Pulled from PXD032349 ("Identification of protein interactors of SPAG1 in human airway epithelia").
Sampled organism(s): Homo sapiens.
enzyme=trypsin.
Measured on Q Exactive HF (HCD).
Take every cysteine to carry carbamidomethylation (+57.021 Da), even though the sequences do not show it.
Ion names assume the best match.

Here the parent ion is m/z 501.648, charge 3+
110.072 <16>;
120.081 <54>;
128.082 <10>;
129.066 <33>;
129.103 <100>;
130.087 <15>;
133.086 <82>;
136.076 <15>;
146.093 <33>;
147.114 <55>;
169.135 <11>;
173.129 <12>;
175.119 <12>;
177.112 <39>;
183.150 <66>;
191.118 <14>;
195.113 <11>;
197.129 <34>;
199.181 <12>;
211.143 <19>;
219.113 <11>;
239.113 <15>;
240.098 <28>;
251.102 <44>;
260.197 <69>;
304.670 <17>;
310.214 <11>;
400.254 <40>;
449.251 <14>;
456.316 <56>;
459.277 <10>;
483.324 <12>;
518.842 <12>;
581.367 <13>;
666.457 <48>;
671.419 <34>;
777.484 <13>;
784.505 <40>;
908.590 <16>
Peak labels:
y1	147.114
y2	260.197
y4	456.316
y6	666.457
y8	908.590
y9^2+	518.842
y1-H2O	129.103
y1-NH3	130.087
y7-H2O	777.484
b2-H2O	239.113
b2-NH3	240.098
b4-H2O	449.251
internal LPV	310.214
internal PIKLE	581.367
Assignment: QQPIKLEPLPVLK (confident, 99%)
Chemical formula: C71H123N17O18
Theoretical neutral mass: 1501.9232 Da
Matched intensity: 41%
Backbone bonds with an ion: 6 of 12
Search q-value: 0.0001
Taxon: Homo sapiens
Order not fixed by the main ion series: Q1-I4, L6-E7, P8-L9, P10-V11